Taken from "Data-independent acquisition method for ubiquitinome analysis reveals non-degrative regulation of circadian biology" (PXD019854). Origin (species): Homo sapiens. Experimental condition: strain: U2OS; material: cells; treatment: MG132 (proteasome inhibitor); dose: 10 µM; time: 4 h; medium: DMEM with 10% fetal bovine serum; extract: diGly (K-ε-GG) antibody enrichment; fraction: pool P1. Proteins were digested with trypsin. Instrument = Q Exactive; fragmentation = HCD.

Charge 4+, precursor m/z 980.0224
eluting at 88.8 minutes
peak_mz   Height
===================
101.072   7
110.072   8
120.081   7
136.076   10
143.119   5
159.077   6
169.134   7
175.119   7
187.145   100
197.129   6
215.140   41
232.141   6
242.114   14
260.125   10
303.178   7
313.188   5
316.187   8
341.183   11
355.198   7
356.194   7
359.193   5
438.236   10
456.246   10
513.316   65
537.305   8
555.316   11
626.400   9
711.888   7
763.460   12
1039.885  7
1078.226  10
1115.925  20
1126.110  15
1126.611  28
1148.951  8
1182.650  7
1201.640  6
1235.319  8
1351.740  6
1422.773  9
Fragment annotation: 187.145 = a2, 513.316 = y5, 215.140 = b2, 1126.611 = y20^2+ isotope, 1126.110 = y20^2+, 242.114 = internal TGT-H2O, 763.460 = y7, 555.316 = b6-H2O, 136.076 = immonium Y, 456.246 = b5-H2O, 260.125 = internal TGT, 626.400 = y6, 1422.773 = y12, 316.187 = b3, 110.072 = immonium H, 1182.650 = y21^2+, 711.888 = y12^2+, 175.119 = y1, 303.178 = y3, 355.198 = b4-H2O, 159.077 = internal TG, 197.129 = b2-H2O, 232.141 = y2, 359.193 = internal TGTV
Sequence: TLTGTVIDSGDGVTHVIPVAEGYVIGSC(cam)IK(gg)HIPIAGR (0.90)
Calculated mass: 3916.0517 Da
Precursor error: +2.3 ppm
Explained intensity: 76%
Bond coverage: 11 of 36
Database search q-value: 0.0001
Protein's organism: Homo sapiens
Order not shown by the fragments: T1-L2, G4-V16, P18-I25, G26-K30, P33-I34